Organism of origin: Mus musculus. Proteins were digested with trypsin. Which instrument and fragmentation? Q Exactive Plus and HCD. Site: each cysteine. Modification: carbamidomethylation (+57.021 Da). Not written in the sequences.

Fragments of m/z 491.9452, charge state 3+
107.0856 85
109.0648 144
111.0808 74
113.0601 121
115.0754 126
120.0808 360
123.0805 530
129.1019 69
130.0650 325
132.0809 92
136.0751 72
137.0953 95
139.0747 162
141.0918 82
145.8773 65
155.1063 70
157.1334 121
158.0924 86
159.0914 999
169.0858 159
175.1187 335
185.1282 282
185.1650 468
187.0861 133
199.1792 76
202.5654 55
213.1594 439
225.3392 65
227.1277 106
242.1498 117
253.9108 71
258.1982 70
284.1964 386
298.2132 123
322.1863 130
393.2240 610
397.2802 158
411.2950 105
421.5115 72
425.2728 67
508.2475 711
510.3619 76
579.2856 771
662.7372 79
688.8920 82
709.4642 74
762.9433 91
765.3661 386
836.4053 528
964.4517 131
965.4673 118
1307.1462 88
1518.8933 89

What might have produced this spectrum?
VLALIQAWADAFR
P(correct): 0.99

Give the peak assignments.
120.08 → immonium F
157.13 → int. LA-CO
158.09 → y1-NH3
159.09 → immonium W
175.12 → y1
185.13 → int. LA
185.17 → a2
213.16 → b2
242.15 → int. IQ
284.20 → b3
298.21 → int. LAL
322.19 → y2
393.22 → y3
397.28 → b4
411.30 → int. LALI
508.25 → y4
510.36 → b5
579.29 → y5
709.46 → b7
765.37 → y6
836.41 → y7

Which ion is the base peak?
m/z 159.0914 = immonium W; the immonium ion of tryptophan.